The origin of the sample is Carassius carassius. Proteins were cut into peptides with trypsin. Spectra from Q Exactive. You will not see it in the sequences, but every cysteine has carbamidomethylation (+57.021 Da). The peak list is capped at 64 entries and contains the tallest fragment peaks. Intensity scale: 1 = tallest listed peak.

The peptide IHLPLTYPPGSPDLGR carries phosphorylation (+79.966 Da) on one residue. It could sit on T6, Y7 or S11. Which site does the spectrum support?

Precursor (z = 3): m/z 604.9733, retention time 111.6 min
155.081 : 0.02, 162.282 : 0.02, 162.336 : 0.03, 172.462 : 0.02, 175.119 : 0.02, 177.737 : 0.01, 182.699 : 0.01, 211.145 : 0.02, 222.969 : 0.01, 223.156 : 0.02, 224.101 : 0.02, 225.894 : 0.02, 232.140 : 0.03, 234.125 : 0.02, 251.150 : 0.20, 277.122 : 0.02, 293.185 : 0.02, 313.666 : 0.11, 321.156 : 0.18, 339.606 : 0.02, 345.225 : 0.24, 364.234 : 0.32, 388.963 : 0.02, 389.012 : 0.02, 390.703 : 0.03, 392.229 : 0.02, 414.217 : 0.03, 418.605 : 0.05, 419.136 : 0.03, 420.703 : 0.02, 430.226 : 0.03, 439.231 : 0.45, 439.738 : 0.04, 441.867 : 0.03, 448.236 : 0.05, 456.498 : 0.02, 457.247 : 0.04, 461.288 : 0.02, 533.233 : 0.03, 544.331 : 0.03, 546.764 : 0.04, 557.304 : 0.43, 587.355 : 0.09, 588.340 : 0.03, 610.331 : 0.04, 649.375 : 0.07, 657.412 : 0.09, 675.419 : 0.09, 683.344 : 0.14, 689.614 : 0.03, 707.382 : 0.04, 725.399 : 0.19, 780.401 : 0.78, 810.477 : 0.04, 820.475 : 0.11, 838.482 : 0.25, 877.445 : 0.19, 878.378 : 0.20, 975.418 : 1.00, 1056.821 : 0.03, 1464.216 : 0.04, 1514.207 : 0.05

Putting the modification on S11 matches b7 at 838.482 and y8 at 878.378; putting it on Y7 does not. When tested against b6 at 675.419, b7 at 838.482 and y8 at 878.378, the placement at S11 holds and the placement at T6 does not. IHLPLTYPPGS(+79.97)PDLGR, with S11 as the site.

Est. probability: 0.99
Fragment matches: 155.081: internal PG, 175.119: y1, 211.145: internal LP, 223.156: a2, 232.140: y2, 251.150: b2, 313.666: y6-H3PO4++, 345.225: y3, 364.234: b3, 390.703: y8-H3PO4++, 419.136: internal PPGS(+79.97), 439.231: y9-H3PO4++, 461.288: b4, 557.304: y5, 657.412: b6-H2O, 675.419: b6, 683.344: y7-H3PO4, 780.401: y8-H3PO4, 820.475: b7-H2O, 838.482: b7, 877.445: y9-H3PO4, 878.378: y8